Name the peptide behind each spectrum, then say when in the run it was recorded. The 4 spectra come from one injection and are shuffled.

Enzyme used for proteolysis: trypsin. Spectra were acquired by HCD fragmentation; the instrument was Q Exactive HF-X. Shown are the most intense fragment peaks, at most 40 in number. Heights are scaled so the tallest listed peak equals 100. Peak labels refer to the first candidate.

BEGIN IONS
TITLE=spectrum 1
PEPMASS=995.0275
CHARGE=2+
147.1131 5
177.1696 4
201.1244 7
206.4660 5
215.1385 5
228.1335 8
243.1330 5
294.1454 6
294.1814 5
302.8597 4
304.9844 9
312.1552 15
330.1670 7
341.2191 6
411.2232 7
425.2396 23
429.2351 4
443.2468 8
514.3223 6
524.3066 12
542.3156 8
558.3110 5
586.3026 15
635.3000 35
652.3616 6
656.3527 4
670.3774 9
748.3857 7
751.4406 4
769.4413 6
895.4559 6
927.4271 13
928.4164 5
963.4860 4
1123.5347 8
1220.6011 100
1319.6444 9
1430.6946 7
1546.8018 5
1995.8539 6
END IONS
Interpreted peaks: y1 at 147.1131; internal-LS at 201.1244; a2 at 215.1385; internal-VQ at 228.1335; b2 at 243.1330; y2 at 294.1814; b3-H2O at 312.1552; b3 at 330.1670; internal-LVQ at 341.2191; b4-H2O at 425.2396; b4 at 443.2468; a5 at 514.3223; b5-H2O at 524.3066; b5 at 542.3156; internal-PPMFL at 586.3026; y5 at 635.3000; b6-H2O at 652.3616; b6 at 670.3774; y6 at 748.3857; b7-H2O at 751.4406; b7 at 769.4413; y7 at 895.4559; y9 at 1123.5347; y10 at 1220.6011; y11 at 1319.6444; y12-NH3 at 1430.6946; y13 at 1546.8018
Best candidate: ELSLVQVPPMFLPEDFK
Certainty: near certain, 99%
Elution time: 95.5 minutes

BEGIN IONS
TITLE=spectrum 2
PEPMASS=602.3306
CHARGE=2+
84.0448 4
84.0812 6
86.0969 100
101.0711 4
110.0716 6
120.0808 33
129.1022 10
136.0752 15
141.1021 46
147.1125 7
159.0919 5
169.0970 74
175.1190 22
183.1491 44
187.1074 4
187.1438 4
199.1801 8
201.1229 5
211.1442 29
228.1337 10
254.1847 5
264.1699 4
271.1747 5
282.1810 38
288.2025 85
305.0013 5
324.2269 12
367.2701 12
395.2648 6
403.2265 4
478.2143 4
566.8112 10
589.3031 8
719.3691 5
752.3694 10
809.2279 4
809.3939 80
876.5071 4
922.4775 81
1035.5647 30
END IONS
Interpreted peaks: Imm-L/I at 86.0969; Imm-Y at 136.0752; a2 at 141.1021; Imm-W at 159.0919; b2 at 169.0970; y1 at 175.1190; internal-PI-CO at 183.1491; internal-PI at 211.1442; a3 at 254.1847; b3-H2O at 264.1699; y2-NH3 at 271.1747; b3 at 282.1810; y2 at 288.2025; internal-PIL at 324.2269; a4 at 367.2701; b4 at 395.2648; y3 at 403.2265; y9 2+ at 566.8112; y4 at 589.3031; y5 at 752.3694; y6 at 809.3939; y7 at 922.4775; y8 at 1035.5647
Best candidate: APILGYWN(+0.98)IR
Certainty: near certain, 99%
Elution time: 79.2 minutes

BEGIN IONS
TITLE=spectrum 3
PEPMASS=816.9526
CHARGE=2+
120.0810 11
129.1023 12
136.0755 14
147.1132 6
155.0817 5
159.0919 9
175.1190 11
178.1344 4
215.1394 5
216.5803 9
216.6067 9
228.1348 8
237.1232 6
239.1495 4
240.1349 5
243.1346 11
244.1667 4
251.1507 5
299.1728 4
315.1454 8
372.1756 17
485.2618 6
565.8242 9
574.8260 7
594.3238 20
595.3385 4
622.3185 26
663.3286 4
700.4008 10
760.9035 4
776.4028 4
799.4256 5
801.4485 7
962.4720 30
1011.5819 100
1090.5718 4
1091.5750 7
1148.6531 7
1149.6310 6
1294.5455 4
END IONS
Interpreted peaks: y1 at 175.1190; a2 at 215.1394; b2 at 243.1346; internal-LH at 251.1507; b3 at 372.1756; b4 at 485.2618; y10-H2O 2+ at 565.8242; y10 2+ at 574.8260; a5 at 594.3238; b5 at 622.3185; y6 at 700.4008; y7 at 801.4485; y9 at 1011.5819; y10 at 1148.6531
Best candidate: IEQ(+0.98)LHPLTPEVISR
Certainty: near certain, 99%
Elution time: 62.4 minutes

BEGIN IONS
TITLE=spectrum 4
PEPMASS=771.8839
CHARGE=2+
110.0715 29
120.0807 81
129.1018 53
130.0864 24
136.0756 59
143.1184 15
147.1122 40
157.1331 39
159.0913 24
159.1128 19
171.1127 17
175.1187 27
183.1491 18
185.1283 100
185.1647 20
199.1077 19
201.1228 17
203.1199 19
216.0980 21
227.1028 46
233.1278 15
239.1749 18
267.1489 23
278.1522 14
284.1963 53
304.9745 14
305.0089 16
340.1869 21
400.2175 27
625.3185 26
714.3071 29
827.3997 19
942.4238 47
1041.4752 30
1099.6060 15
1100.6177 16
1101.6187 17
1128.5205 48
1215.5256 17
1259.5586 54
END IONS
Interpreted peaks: Imm-F at 120.0807; y1-H2O at 129.1018; y1-NH3 at 130.0864; internal-AV-CO at 143.1184; y1 at 147.1122; a2 at 157.1331; internal-AV at 171.1127; b2 at 185.1283; b3 at 284.1963; y6 at 714.3071; y7 at 827.3997; y8 at 942.4238; y9 at 1041.4752; y10 at 1128.5205; y11 at 1259.5586
Best candidate: LAVMSVDLGSEFM(+15.99)K
Certainty: near certain, 99%
Elution time: 75.1 minutes